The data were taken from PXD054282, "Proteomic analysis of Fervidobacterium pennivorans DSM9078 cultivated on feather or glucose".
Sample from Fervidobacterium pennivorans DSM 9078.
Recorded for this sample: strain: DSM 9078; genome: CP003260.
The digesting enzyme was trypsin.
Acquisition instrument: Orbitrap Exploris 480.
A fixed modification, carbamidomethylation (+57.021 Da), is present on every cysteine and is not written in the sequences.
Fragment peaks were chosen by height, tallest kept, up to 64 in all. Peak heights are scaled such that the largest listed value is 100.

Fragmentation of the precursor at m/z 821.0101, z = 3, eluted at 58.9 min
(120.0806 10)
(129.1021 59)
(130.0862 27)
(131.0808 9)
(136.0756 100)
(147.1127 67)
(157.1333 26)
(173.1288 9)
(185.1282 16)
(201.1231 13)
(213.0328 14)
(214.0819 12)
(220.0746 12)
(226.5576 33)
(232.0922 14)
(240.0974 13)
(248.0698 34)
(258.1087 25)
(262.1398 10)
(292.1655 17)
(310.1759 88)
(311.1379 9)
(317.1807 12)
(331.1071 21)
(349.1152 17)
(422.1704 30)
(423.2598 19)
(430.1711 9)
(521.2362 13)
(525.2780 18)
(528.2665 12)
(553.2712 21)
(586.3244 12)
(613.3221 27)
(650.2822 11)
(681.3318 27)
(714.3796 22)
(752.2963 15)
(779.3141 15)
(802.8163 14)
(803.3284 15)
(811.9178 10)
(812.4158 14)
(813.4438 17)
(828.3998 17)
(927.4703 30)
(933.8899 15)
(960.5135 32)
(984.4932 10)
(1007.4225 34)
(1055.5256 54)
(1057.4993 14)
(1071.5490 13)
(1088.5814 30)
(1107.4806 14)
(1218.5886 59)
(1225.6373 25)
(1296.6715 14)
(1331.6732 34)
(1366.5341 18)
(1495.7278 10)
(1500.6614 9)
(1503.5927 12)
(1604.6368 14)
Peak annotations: 147.1127 = y1, 262.1398 = y2, 422.1704 = y3, 521.2362 = y4, 650.2822 = y5, 779.3141 = y6, 1007.4225 = y8, 1366.5341 = y11, 1503.5927 = y12, 752.2963 = y12^2+, 1604.6368 = y13, 802.8163 = y13^2+, 933.8899 = y15^2+, 1107.4806 = y18^2+, 248.0698 = b2, 349.1152 = b3, 129.1021 = y1-H2O, 130.0862 = y1-NH3, 331.1071 = b3-H2O, 430.1711 = b4-H2O, 220.0746 = a2, 120.0806 = F immonium, 136.0756 = Y immonium
Candidates, best first: {"SCTVFYVTHDEDEVEEVCDK": "confident"}
Modified residues: only the fixed ones
Chemical formula: C103H153N25O41S2
Calculated mass: 2460.0097 Da
Mass error: -0.5 ppm
Matched intensity: 40%
Bonds covered: 13 of 19
Taxon: Fervidobacterium pennivorans
Observed mass: 2460.008 Da
Order not fixed by the main ion series: S1-C2, V4-F5, Y6-V7, D10-D12, E13-V14